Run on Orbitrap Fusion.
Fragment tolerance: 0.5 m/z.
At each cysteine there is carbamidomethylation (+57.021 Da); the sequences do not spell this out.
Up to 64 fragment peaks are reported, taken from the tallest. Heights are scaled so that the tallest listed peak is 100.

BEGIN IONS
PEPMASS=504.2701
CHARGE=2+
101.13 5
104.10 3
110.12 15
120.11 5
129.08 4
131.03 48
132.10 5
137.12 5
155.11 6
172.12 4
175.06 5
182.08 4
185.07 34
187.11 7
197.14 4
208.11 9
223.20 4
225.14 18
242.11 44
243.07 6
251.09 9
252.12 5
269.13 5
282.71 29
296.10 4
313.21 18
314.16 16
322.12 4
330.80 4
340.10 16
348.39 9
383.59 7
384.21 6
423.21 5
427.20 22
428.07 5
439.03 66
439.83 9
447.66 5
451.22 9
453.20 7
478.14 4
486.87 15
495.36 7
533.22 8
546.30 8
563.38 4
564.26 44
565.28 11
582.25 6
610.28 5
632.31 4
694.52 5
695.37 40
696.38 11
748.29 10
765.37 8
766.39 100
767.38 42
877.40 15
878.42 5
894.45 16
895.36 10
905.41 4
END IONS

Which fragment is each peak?
Imm-M: 104.10
Imm-H: 110.12
y1: 185.07
b2-NH3: 225.14
b2: 242.11
y4 2+: 282.71
b3: 313.21
y2: 314.16
y5 2+: 348.39
y3: 427.20
y3 iso1: 428.07
parent-H2O 2+: 495.36
y4-H2O: 546.30
b5-H2O: 563.38
y4: 564.26
y4 iso1: 565.28
y5: 695.37
y5 iso1: 696.38
y6-H2O: 748.29
y6: 766.39
y6 iso1: 767.38
y7-NH3: 877.40
y7-NH3 iso1: 878.42
y7: 894.45
y7 iso1: 895.36

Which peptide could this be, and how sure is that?
LQAMHLER(+10)
Assignment confidence: high
Alternative assignments: none found

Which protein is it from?
RNA cytosine C(5)-methyltransferase NSUN2 (NSUN2, Q08J23), residues 401 to 408.

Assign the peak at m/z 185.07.
The ion observed at m/z 185.07 is y1. It represents the last residue (R), charge 1+.